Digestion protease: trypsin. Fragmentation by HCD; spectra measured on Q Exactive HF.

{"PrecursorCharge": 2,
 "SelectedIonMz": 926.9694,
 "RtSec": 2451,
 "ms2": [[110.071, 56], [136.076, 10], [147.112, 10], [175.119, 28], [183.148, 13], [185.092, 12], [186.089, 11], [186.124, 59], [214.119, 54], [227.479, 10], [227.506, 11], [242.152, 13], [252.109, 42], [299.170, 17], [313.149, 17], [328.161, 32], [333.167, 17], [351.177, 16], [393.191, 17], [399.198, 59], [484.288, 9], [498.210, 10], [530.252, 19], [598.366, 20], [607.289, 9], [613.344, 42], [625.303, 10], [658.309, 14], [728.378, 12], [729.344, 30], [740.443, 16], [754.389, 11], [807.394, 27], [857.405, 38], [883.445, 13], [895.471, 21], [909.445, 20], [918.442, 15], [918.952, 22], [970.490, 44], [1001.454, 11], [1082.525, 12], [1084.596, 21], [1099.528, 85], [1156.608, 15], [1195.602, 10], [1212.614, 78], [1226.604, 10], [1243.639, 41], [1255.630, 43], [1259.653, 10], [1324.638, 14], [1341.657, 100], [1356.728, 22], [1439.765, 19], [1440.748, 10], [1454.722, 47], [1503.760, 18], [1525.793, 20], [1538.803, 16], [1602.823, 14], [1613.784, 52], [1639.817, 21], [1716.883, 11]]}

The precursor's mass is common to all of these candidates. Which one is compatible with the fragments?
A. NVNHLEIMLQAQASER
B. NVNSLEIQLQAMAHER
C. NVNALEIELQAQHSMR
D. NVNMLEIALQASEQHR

C, NVNALEIELQAQHSMR.

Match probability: 0.99
Peak annotations:
110.071: imm H
175.119: y1
186.089: int(NA)
186.124: a2
214.119: b2
242.152: int(LQ)
299.170: int(NAL)
328.161: b3
393.191: y3
399.198: b4
530.252: y4
658.309: y5
729.344: y6
754.389: y13-H2O^2
857.405: y7
883.445: b8
970.490: y8
1099.528: y9
1212.614: y10
1324.638: y11-NH3
1341.657: y11
1525.793: y13
1639.817: y14